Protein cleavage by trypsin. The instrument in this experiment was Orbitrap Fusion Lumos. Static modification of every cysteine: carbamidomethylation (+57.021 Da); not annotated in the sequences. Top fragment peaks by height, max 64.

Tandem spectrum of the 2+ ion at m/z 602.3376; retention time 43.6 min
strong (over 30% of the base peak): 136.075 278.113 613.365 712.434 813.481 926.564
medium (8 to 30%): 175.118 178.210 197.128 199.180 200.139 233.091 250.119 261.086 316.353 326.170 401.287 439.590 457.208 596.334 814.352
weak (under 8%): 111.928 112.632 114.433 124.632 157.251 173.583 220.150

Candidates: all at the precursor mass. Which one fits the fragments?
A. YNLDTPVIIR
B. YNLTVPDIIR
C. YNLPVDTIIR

Option B, YNLTVPDIIR.

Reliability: confident
Labelled peaks:
mz,ion
613.365,y5
813.481,y7
136.075,Imm-Y
278.113,b2
926.564,y8
712.434,y6
401.287,y3
175.118,y1
261.086,b2-NH3
326.170,int(PDI)
596.334,y5-NH3
250.119,a2
197.128,int(VP)